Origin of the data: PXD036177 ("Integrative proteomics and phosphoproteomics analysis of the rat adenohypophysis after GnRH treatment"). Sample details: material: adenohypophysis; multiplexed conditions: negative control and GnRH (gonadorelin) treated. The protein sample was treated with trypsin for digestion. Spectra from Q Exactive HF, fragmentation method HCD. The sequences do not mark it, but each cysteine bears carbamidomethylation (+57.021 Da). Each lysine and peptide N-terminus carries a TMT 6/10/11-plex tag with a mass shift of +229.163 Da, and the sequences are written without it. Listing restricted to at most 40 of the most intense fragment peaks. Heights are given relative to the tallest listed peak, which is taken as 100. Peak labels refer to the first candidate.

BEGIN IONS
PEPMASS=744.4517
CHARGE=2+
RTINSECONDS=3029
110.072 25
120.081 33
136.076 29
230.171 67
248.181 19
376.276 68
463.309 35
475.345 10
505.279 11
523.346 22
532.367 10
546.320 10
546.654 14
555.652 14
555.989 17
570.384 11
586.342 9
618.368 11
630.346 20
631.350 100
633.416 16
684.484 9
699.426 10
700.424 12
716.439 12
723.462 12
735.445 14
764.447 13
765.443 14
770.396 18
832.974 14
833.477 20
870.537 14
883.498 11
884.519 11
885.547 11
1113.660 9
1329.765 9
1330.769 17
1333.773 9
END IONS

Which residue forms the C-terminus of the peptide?
It is lysine (K).

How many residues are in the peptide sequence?
It contains 9 residues.

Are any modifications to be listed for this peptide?
None to report.

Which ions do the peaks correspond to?
376.276	y1
523.346	y2
723.462	y4
870.537	y5
586.342	y8(2+)
505.279	b3
618.368	b4
765.443	b5
735.445	parent-H2O(2+)
120.081	immonium F
230.171	cleaved tag

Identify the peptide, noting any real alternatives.
STSIFSIFK
Assignment confidence: 0.99
Other contenders: none in contention

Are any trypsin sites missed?
No site was missed.

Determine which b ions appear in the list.
b3, b4 and b5.

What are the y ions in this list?
y1, y2, y4, y5 and y8.